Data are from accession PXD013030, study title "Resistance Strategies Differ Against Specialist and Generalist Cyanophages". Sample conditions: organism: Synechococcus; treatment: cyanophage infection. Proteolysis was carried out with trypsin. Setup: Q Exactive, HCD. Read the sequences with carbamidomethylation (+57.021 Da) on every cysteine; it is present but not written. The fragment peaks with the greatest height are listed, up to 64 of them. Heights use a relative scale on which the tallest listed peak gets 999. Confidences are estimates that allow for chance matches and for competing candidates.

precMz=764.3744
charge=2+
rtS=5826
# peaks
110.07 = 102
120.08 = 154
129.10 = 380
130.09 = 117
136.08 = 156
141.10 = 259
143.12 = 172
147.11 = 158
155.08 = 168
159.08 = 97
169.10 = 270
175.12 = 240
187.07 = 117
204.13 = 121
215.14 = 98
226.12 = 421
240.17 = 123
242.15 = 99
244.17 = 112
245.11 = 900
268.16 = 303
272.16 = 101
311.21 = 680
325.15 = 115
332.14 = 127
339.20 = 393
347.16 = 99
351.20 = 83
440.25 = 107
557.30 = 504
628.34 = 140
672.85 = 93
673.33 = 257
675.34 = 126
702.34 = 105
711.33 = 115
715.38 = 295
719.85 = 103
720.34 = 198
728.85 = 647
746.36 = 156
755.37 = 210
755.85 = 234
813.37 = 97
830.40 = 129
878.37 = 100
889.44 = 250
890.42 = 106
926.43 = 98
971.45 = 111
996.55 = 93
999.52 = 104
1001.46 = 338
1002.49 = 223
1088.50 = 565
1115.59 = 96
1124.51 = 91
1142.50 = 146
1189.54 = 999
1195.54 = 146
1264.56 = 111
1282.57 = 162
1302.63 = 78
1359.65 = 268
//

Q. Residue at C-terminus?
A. D = aspartate.

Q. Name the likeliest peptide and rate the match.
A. APGITSGNDSAPLRGD
Reliability: 0.99

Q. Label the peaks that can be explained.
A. 141.10: a(2) | 155.08: internal PG | 159.08: internal SA | 169.10: b(2) | 215.14: internal IT | 226.12: b(3) | 268.16: internal PGI | 272.16: internal GIT | 311.21: a(4) | 339.20: b(4) | 347.16: y(3) | 440.25: b(5) | 557.30: y(5) | 628.34: y(6) | 715.38: y(7) | 719.85: y(15)-H2O++ | 720.34: y(15)-NH3++ | 728.85: y(15)++ | 755.37: precursor-H2O++ | 813.37: b(9) | 830.40: y(8) | 926.43: y(9)-H2O | 971.45: b(11) | 1001.46: y(10) | 1088.50: y(11) | 1189.54: y(12) | 1302.63: y(13) | 1359.65: y(14)